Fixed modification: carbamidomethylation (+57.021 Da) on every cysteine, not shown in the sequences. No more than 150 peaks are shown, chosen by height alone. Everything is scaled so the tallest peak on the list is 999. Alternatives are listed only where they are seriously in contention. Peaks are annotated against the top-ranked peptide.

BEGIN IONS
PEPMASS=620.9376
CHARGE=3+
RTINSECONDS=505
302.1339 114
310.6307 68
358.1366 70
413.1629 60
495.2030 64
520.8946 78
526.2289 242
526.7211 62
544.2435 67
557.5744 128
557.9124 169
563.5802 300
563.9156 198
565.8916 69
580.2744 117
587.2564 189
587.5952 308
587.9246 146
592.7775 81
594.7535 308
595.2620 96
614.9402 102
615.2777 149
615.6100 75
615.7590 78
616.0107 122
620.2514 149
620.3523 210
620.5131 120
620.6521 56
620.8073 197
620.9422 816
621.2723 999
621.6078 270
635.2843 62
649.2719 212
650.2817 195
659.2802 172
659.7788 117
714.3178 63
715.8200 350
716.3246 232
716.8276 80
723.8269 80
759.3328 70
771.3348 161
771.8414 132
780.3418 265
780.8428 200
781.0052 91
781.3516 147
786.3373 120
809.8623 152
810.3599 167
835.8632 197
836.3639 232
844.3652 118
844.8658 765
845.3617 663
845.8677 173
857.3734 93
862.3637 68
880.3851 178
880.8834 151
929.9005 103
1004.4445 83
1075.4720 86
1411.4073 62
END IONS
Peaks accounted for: 302.1339 -> b3+, 358.1366 -> y3+, 413.1629 -> b4-H2O+, 495.2030 -> y4+, 526.2289 -> y10++, 563.5802 -> y15+++, 563.9156 -> y15+++ 13C, 587.2564 -> y16+++, 587.5952 -> y16+++ 13C, 587.9246 -> y16+++ 13C2, 594.7535 -> y11++, 614.9402 -> p-H2O+++, 615.2777 -> p-H2O+++ 13C, 615.6100 -> p-H2O+++ 13C2, 620.9422 -> p+++, 621.2723 -> p+++ 13C, 621.6078 -> p+++ 13C2, 635.2843 -> b12++, 649.2719 -> y6+, 659.2802 -> y12++, 659.7788 -> y12++ 13C, 715.8200 -> y13++, 716.3246 -> y13++ 13C, 716.8276 -> y13++ 13C2, 771.3348 -> y14-H2O++, 771.8414 -> y14-H2O++ 13C, 780.3418 -> y14++, 780.8428 -> y14++ 13C, 781.3516 -> y14++ 13C2, 786.3373 -> y7+, 809.8623 -> b15++, 810.3599 -> b7+, 835.8632 -> y15-H2O++, 836.3639 -> y15-H2O++ 13C, 844.3652 -> b16-H2O++, 844.8658 -> y15++, 845.3617 -> y15++ 13C, 845.8677 -> y15++ 13C2, 857.3734 -> y8+, 880.3851 -> y16++, 880.8834 -> y16++ 13C, 1004.4445 -> b9+, 1075.4720 -> b10+
Suggested sequence: TAEELEHGHAHGPHDSH, almost certain, 99%
Formula: C77H109N27O28 | Monoisotopic mass: 1859.7935 Da | Bond coverage: 14 of 16 | From protein: Peptidyl-prolyl cis-trans isomerase (BHS09_18915, A0AAE6KWD1) | Neutral mass: 1859.791 Da | Peptide ends: one end was not made by the enzyme | Order not shown by the fragments: G8-H9, S16-H17

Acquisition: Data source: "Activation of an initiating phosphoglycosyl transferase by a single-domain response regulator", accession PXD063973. Sampled organism(s): Myxococcus xanthus DK 1622. Sample details: strain: DK1622 background; material: cells. For digestion, trypsin was used. MS instrument: Orbitrap Exploris 480 | fragmentation: HCD.